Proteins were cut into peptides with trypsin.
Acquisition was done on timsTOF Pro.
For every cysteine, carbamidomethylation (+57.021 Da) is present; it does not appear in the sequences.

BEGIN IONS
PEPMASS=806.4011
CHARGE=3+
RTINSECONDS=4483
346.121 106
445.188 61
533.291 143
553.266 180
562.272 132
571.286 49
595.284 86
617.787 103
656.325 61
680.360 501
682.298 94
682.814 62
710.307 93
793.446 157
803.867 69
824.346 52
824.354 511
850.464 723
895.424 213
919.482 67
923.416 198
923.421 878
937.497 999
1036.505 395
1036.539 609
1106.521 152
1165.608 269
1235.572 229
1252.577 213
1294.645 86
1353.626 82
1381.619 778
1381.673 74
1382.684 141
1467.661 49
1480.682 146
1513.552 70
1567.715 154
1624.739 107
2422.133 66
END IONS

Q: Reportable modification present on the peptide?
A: Modifications to report: none.

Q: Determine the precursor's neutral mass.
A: Computed: 2416.181 Da. Method: (m/z − 1.00728) × 3.

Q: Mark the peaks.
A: {"533.291": "y5", "680.360": "y6 +F", "793.446": "y7 +I", "850.464": "y8 +G", "937.497": "y9 +S", "1165.608": "y11 +EV", "1294.645": "y12 +E", "1381.673": "y13 +S", "595.284": "b5", "710.307": "b6 +D", "824.354": "b7 +N", "923.421": "b8 +V", "1036.505": "b9 +L", "562.272": "b10^2+ +S", "1252.577": "b11 +E", "1381.619": "b12 +E", "1480.682": "b13 +V", "1567.715": "b14 +S", "1624.739": "b15 +G", "919.482": "y9-18", "1106.521": "b10-17", "553.266": "b10-18^2+", "617.787": "b11-18^2+", "803.867": "b15-18^2+", "895.424": "a8", "1353.626": "a12", "346.121": "int SEE"}

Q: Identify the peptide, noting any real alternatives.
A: LHSEQDNVLSEEVSGIFTTSPK [almost certain, 99%]